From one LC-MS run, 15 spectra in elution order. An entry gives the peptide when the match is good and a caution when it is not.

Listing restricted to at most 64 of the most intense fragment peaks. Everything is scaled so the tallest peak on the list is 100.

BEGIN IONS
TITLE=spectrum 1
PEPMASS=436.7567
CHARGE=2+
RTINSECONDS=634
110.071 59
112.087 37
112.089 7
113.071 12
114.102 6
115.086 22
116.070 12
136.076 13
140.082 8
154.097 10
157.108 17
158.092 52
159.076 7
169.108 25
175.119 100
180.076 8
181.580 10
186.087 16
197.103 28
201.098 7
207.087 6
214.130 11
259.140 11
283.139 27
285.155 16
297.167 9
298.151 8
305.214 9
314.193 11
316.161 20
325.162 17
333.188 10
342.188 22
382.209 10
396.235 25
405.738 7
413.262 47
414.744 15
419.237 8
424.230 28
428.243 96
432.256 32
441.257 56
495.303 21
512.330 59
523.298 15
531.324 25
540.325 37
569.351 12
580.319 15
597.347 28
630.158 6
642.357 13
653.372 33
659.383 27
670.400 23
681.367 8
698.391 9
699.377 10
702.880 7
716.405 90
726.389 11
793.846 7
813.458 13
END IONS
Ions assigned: nothing assigned
Shortlist: not identified

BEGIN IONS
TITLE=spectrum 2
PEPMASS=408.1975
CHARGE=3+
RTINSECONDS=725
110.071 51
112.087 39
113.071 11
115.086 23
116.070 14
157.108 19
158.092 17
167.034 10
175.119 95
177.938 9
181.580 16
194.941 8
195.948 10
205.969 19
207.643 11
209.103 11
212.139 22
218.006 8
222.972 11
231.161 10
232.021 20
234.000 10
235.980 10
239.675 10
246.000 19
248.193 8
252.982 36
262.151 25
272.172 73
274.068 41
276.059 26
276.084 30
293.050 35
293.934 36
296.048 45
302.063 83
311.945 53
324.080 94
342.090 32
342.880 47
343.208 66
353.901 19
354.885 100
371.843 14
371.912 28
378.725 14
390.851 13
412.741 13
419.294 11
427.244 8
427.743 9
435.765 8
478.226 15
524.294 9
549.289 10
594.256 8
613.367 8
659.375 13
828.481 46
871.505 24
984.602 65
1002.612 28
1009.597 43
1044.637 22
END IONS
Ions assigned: nothing assigned
Shortlist: unassigned

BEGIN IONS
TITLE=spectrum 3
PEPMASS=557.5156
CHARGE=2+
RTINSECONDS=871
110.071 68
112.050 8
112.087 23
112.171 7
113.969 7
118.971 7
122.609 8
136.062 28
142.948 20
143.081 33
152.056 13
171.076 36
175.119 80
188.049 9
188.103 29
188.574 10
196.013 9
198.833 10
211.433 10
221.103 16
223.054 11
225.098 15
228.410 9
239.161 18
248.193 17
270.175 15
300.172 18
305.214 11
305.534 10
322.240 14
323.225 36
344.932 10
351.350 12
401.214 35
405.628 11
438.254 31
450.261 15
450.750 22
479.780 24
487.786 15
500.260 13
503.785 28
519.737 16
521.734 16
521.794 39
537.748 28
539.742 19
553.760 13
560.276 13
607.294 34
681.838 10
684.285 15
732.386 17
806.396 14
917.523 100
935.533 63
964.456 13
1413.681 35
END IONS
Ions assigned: nothing assigned
Shortlist: none found

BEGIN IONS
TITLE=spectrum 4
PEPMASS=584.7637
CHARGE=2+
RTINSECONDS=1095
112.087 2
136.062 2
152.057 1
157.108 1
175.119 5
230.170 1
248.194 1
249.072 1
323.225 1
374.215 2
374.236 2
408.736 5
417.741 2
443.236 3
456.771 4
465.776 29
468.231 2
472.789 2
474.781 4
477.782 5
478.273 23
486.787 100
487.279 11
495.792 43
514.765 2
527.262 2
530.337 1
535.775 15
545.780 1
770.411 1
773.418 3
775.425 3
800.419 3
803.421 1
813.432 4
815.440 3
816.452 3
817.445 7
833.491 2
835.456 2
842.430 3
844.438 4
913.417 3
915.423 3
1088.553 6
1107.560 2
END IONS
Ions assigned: 175.119 y1; 374.215 y4; 157.108 y1-H2O; 535.775 prec-H3PO4^2+; 112.087 immonium R-NH3
Shortlist:
1. (+304.21)-S(+79.97)S(+79.97)RAGAR - 0.40
2. something else - 0.60

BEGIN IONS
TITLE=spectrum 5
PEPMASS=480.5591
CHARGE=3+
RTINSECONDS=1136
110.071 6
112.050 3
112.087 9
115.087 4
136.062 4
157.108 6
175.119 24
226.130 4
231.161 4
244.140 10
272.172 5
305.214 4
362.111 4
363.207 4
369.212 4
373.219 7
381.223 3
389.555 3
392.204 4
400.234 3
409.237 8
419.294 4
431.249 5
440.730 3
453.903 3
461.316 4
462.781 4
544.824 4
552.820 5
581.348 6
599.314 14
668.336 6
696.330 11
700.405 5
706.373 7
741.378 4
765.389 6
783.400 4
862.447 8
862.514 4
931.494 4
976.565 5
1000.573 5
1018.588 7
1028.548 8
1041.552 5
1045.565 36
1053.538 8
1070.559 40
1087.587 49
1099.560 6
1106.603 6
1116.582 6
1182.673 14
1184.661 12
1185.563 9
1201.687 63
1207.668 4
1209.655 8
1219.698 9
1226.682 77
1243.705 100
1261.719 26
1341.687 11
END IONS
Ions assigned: 175.119 y1; 461.316 b1; 231.161 b1^2+; 381.223 b3^2+; 157.108 y1-H2O; 244.140 y2-H3PO4; 400.234 y3-H3PO4; 581.348 b2-NH3; 1000.573 b5-H3PO4; 110.071 immonium H; 112.087 immonium R-NH3; 305.214 intact tag
Shortlist:
1. (+304.21)-RHYT(+79.97)RS(+79.97)R - 0.65
2. (+304.21)-RHY(+79.97)TRS(+79.97)R - 0.10
3. something else - 0.25
Positional isomers that this scan does not fully resolve.

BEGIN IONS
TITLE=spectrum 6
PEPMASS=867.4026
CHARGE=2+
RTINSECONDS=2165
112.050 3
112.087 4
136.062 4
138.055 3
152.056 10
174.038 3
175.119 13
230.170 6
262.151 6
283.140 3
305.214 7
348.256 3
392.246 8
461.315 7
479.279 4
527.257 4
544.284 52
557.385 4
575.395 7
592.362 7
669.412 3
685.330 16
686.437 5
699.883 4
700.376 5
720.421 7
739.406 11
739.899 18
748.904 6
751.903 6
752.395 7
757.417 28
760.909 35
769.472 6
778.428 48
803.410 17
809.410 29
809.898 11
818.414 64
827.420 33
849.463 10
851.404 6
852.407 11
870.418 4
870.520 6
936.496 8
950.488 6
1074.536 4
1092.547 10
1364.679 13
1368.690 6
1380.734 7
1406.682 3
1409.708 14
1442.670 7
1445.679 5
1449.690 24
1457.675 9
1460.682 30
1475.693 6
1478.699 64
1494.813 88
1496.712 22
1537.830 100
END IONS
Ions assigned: 175.119 y1; 262.151 y2; 544.284 y5; 392.246 b1; 479.279 b2; 592.362 b3; 720.421 b4; 849.463 b5; 936.496 b6; 527.257 y5-NH3; 1092.547 b8-H3PO4; 818.414 prec-H3PO4^2+; 112.087 immonium R-NH3; 305.214 intact tag
Shortlist:
1. (+304.21)-SSLQESSS(+79.97)PGQSR - 0.75
2. (+304.21)-SSLQESS(+79.97)SPGQSR - 0.15
Positional isomers that this scan does not fully resolve.
Organism: Mus musculus

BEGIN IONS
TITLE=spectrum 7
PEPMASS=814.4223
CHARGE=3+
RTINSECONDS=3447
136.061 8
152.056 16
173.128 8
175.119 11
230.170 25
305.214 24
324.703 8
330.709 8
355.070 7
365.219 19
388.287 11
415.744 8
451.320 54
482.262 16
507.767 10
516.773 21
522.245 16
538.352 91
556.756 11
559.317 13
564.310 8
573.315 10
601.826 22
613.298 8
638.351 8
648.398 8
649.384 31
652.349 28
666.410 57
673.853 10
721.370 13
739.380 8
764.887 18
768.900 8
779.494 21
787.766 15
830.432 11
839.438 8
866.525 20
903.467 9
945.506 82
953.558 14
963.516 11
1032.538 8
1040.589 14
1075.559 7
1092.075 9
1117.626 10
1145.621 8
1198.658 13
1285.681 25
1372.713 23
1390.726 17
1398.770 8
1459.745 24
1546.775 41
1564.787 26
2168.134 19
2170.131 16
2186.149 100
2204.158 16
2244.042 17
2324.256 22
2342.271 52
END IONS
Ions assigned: 451.320 y1; 538.352 y2; 666.410 y3; 779.494 y4; 866.525 y5; 953.558 y6; 1040.589 y7; 1198.658 y9; 1398.770 y11; 330.709 b3^2+; 522.245 b6^2+; 648.398 y3-H2O; 649.384 y3-NH3; 324.703 y3-H2O^2+; 365.219 b4-H3PO4^2+; 415.744 b5-H3PO4^2+; 945.506 b6-H3PO4; 1032.538 b7-H3PO4; 516.773 b7-H3PO4^2+; 556.756 b7-H2O^2+; 1145.621 b8-H3PO4; 573.315 b8-H3PO4^2+; 613.298 b8-H2O^2+; 601.826 b9-H3PO4^2+; 652.349 b10-H3PO4^2+; 1390.726 b11-H3PO4; 739.380 b12-H3PO4^2+; 1564.787 b13-H3PO4; 839.438 b14-H3PO4^2+; 903.467 b15-H3PO4^2+; 305.214 intact tag
Shortlist:
1. (+304.21)-RAQS(+79.97)TDSLGTSSSLQSK(+304.21) - 0.95
Chemical formula: C85[13C]14H172N25[15N]4O39P
Calculated monoisotopic mass: 2440.2456 Da
Mass error: -0.2 ppm
Organism: Mus musculus
Residues whose order the peaks leave open: R1-Q3, S4-D6, S7-L8, G9-T10

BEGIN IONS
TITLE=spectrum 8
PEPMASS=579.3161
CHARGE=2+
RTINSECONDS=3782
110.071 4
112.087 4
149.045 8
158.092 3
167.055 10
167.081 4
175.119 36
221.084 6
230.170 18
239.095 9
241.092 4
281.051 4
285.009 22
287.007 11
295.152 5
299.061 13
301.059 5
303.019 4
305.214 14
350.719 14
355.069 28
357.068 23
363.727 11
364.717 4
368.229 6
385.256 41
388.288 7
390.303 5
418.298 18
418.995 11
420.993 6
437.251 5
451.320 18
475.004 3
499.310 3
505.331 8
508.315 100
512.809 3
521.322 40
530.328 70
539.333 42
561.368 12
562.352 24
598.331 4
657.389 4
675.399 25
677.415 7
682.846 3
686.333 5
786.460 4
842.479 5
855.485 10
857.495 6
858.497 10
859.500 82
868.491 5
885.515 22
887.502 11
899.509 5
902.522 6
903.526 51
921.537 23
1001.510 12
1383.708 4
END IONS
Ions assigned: 175.119 y1; 385.256 y3; 418.298 b1; 505.331 b2; 158.092 y1-NH3; 368.229 y3-NH3; 675.399 b4-H3PO4; 390.303 a1; 530.328 prec-H3PO4^2+; 112.087 immonium R-NH3; 305.214 intact tag
Shortlist:
1. (+304.21)-ISTS(+79.97)PIR - 0.45
2. (+304.21)-IST(+79.97)SPIR - 0.10
3. something else - 0.45
Positional isomers that this scan does not fully resolve.

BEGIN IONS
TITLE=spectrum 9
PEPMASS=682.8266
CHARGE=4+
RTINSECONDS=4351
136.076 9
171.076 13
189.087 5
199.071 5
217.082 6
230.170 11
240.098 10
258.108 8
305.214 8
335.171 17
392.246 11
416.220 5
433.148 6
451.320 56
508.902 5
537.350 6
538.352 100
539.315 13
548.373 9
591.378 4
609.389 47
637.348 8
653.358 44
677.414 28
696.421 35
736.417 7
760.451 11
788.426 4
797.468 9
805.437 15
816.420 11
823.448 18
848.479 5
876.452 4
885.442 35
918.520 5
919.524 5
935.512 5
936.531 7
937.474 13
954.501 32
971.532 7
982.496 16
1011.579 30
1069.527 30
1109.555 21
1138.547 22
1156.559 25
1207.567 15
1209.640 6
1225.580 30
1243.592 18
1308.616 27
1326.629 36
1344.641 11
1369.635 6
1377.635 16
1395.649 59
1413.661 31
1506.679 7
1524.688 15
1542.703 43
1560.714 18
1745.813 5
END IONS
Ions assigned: 451.320 y1; 538.352 y2; 609.389 y3; 696.421 y4; 797.468 y5; 971.532 y7; 392.246 b1; 539.315 b2; 653.358 b3; 816.420 b4; 591.378 y3-H2O; 954.501 y7-NH3; 885.442 b5-H3PO4; 982.496 b6-H3PO4; 1069.527 b7-H3PO4; 1156.559 b8-H3PO4; 1243.592 b9-H3PO4; 1344.641 b10-H3PO4; 1560.714 b12-H3PO4; 788.426 a4; 171.076 int. ST-H2O; 189.087 int. ST; 199.071 int. SE-H2O; 217.082 int. SE; 136.076 immonium Y; 305.214 intact tag
Shortlist:
1. (+304.21)-SFNYS(+79.97)PSSSTSEVSSTSASK(+304.21) - 0.95
Chemical formula: C100[13C]14H181N24[15N]4O46P
Calculated monoisotopic mass: 2727.2773 Da
Mass error: -0.0 ppm
Organism: Mus musculus
Residues whose order the peaks leave open: S5-V13

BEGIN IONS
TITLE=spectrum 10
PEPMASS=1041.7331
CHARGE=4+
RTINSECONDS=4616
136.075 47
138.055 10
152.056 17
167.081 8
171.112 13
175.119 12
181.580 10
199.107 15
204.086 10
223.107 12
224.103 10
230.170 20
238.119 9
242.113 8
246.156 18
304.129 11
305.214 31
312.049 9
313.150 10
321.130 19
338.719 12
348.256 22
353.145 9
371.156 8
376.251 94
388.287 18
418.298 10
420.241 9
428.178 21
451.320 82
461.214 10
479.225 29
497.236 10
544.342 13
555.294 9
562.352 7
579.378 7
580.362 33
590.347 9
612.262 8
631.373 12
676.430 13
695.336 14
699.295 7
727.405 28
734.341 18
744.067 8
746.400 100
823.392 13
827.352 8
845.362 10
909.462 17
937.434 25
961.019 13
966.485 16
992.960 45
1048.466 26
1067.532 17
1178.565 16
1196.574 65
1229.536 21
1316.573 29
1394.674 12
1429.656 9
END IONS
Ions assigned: 451.320 y1; 580.362 y2; 823.392 y3; 937.434 y4; 1229.536 y6; 1316.573 y7; 1429.656 y8; 376.251 b1; 544.342 b3; 631.373 b4; 746.400 b5; 909.462 b6; 966.485 b7; 1067.532 b8; 1196.574 b9; 1394.674 b11; 562.352 y2-H2O; 1048.466 y5-H2O; 1178.565 b9-H2O; 348.256 a1; 171.112 int. PT-CO; 199.107 int. PT; 224.103 int. PSG-H2O; 242.113 int. PSG; 313.150 int. GPSA; 371.156 int. PASD; 428.178 int. PGGTD; 497.236 int. PSGPSA; 136.075 immonium Y; 305.214 intact tag
Shortlist:
1. (+304.21)-APASDYGTEPTPSGPSAPGGTDTTSQLSYENY(+79.97)EK(+304.21) - 0.90
Chemical formula: C164[13C]14H270N39[15N]4O69P
Calculated monoisotopic mass: 4162.9029 Da
Mass error: +0.1 ppm
Organism: Mus musculus
Residues whose order the peaks leave open: P2-A3, P10-T11, P12-Q26, Y29-E30

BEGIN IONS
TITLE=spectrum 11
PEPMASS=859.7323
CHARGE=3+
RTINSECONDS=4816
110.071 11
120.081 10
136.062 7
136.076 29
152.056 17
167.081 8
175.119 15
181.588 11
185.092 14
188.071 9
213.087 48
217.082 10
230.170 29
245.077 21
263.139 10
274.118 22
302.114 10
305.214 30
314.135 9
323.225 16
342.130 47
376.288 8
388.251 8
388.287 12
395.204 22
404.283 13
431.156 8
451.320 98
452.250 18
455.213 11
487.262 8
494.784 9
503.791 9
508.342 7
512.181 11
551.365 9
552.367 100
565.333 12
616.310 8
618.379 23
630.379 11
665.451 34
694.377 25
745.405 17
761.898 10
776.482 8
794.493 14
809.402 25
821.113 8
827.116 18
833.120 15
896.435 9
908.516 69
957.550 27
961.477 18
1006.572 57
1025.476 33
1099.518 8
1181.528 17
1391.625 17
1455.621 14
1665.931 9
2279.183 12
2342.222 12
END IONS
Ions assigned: 451.320 y1; 552.367 y2; 665.451 y3; 794.493 y4; 1006.572 y6; 503.791 y6^2+; 452.250 b1; 565.333 b2; 694.377 b3; 809.402 b4; 896.435 b5; 1025.476 b6; 776.482 y4-H2O; 494.784 y6-H2O^2+; 630.379 b3-CH4SO; 745.405 b4-CH4SO; 961.477 b6-CH4SO; 1181.528 b8-H3PO4; 342.130 int. EPD; 455.213 int. PDEL; 136.076 immonium Y; 305.214 intact tag
Shortlist:
1. (+304.21)-M(+15.99)LEDSES(+79.97)SYEPDELTK(+304.21) - 0.45
2. (+304.21)-M(+15.99)LEDSESS(+79.97)YEPDELTK(+304.21) - 0.45
3. (+304.21)-M(+15.99)LEDSESSY(+79.97)EPDELTK(+304.21) - 0.05
Positional isomers that this scan does not fully resolve.

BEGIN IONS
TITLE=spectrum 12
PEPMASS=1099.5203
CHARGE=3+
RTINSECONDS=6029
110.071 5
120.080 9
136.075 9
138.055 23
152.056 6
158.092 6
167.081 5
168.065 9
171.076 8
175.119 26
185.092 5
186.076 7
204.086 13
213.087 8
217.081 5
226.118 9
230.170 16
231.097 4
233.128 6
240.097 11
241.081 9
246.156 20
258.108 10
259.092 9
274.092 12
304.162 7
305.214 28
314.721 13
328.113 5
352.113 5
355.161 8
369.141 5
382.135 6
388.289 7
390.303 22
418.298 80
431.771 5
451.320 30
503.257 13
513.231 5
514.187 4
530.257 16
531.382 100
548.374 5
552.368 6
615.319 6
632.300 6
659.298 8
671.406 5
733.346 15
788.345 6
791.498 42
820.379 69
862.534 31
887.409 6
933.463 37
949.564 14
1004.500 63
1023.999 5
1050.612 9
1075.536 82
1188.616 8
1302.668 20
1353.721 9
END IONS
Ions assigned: 175.119 y1; 246.156 y2; 503.257 y4; 632.300 y5; 733.346 y6; 820.379 y7; 933.463 y8; 1004.500 y9; 1075.536 y10; 1188.616 y11; 1302.668 y12; 418.298 b1; 531.382 b2; 791.498 b4; 862.534 b5; 949.564 b6; 1050.612 b7; 1353.721 b10; 158.092 y1-NH3; 390.303 a1; 213.087 int. TE-H2O; 217.081 int. SE; 231.097 int. TE; 240.097 int. EQ-H2O; 258.108 int. EQ; 136.075 immonium Y; 305.214 intact tag
Shortlist:
1. (+304.21)-ILPYASTSSEGS(+79.97)NSTDNIAALSTEQEAR - 0.35
2. (+304.21)-ILPYASTSSEGSNS(+79.97)TDNIAALSTEQEAR - 0.30
3. (+304.21)-ILPYASTSSEGSNST(+79.97)DNIAALSTEQEAR - 0.15
4. (+304.21)-ILPYASTS(+79.97)SEGSNSTDNIAALSTEQEAR - 0.10
Positional isomers that this scan does not fully resolve.
Organism: Mus musculus

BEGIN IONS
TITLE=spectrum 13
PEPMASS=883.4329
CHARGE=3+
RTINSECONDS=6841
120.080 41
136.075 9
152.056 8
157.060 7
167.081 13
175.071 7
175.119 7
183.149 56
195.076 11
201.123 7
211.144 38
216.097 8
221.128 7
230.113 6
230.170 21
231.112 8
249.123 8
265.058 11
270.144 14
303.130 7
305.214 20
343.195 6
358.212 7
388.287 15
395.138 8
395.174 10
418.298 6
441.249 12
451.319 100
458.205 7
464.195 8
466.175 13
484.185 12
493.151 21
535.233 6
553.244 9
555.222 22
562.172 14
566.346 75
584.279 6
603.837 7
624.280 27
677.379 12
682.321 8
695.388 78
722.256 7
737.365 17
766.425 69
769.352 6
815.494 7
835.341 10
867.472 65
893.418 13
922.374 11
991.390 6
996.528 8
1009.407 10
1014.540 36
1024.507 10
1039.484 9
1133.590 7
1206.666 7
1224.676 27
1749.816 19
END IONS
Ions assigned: nothing assigned
Shortlist: no peptide assigned

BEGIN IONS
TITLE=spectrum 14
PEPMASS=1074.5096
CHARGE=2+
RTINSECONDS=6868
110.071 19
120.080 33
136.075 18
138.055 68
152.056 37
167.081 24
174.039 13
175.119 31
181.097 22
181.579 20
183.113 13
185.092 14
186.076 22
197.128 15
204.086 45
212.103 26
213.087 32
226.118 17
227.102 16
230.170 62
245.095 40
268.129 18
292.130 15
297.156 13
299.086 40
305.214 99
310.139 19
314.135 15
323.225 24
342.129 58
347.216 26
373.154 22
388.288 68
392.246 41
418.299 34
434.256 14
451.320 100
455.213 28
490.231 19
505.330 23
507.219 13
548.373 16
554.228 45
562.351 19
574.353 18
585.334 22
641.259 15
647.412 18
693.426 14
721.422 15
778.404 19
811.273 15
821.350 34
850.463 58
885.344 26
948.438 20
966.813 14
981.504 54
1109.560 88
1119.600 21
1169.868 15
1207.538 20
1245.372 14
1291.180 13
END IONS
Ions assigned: nothing assigned
Shortlist: not identified

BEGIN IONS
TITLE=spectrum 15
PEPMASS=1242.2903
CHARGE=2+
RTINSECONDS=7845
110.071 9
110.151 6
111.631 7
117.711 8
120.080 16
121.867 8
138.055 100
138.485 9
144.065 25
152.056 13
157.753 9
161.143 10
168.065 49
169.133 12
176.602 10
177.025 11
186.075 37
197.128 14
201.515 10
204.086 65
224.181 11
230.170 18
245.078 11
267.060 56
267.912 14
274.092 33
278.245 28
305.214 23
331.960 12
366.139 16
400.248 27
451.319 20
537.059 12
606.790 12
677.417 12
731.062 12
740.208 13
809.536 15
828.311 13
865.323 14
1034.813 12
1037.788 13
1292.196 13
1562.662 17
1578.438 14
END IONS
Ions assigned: nothing assigned
Shortlist: none found

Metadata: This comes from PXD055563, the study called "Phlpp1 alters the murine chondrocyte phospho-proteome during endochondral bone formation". Taxon: Mus musculus. The study asks whether the phosphatases Phlpp1 and Phlpp2 regulate endochondral ossification and how their loss changes chondrocyte signaling. Chondrocytes from wild type, Phlpp1-/-, Phlpp2-/- and Phlpp1/2 double knockout mice were profiled by TMTpro-multiplexed total and phospho-proteomics, alongside transcriptomics. Sample conditions: material: chondrocytes; extract: phosphopeptide enriched (Fe-NTA); fraction: 10. Protease for the digest: trypsin. Measured on Orbitrap Fusion Lumos.